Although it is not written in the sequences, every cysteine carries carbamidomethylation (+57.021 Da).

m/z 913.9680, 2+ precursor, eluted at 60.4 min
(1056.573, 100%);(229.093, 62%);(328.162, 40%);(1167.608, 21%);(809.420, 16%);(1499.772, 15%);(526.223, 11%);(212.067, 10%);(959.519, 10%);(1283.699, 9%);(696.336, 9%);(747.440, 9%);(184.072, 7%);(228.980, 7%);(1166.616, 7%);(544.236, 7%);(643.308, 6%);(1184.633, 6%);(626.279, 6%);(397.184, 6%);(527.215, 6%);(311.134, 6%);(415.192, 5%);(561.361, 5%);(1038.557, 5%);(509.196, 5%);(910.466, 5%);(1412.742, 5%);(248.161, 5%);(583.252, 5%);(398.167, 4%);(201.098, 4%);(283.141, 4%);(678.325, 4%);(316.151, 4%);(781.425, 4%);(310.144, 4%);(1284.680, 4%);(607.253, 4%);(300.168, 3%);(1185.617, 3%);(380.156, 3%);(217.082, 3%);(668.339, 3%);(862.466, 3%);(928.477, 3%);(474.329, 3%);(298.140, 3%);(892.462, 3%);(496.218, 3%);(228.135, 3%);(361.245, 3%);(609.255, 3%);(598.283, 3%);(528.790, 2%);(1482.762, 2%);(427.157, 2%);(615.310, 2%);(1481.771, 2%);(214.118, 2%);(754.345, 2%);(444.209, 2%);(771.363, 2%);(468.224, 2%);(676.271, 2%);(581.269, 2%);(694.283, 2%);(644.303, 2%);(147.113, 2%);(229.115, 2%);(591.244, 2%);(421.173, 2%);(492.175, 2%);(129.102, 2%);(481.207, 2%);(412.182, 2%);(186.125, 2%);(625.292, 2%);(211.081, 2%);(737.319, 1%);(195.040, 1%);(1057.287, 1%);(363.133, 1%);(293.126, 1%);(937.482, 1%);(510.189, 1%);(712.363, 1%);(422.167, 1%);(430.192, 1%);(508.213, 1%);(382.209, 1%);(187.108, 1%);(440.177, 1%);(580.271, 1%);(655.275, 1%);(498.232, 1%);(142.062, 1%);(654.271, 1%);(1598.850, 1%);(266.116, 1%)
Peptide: NNVSEVQPPDWSLITK (prob. 0.99)
Calculated monoisotopic mass: 1825.9210 Da
Precursor error: +0.2 ppm
Explained intensity: 77%
Backbone bonds with an ion: 14 of 15
Neutral mass: 1825.921 Da
Peak labels: 1056.573: y9+, 229.093: b2+, 328.162: b3+, 1167.608: y10-NH3+, 1499.772: y13+, 526.223: b5-H2O+, 212.067: b2-NH3+, 959.519: y8+, 1283.699: y11+, 696.336: int(PPDWSL), 747.440: y6+, 1166.616: y10-H2O+, 544.236: b5+, 643.308: b6+, 1184.633: y10+, 626.279: b6-NH3+, 397.184: b4-H2O+, 527.215: b5-NH3+, 311.134: b3-NH3+, 415.192: b4+, 561.361: y5+, 1038.557: y9-H2O+, 1412.742: y12+, 248.161: y2+, 583.252: int(PPDWS), 398.167: b4-NH3+, 201.098: a2+, 316.151: int(VSE), 300.168: a3+, 217.082: int(SE), 862.466: y7+, 474.329: y4+, 298.140: int(VSE-H2O), 496.218: int(PPDW), 228.135: int(VQ), 361.245: y3+, 528.790: y9++, 1482.762: y13-H2O+ M+1, 615.310: a6+, 1481.771: y13-H2O+, 214.118: int(NV), 444.209: int(SEVQ), 771.363: b7+, 147.113: y1+, 129.102: y1-H2O+, 186.125: int(NV-CO), 625.292: b6-H2O+, 211.081: b2-H2O+, 712.363: int(PDWSLI), 430.192: int(NVSE), 187.108: int(VS), 1598.850: y14+

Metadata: Experimental condition: organism: Metallosphaera javensis; material: whole cells; treatment: none (host monoculture). Cleavage enzyme: trypsin. The mass spectrometer used was Orbitrap Exploris 480, with HCD as the fragmentation method.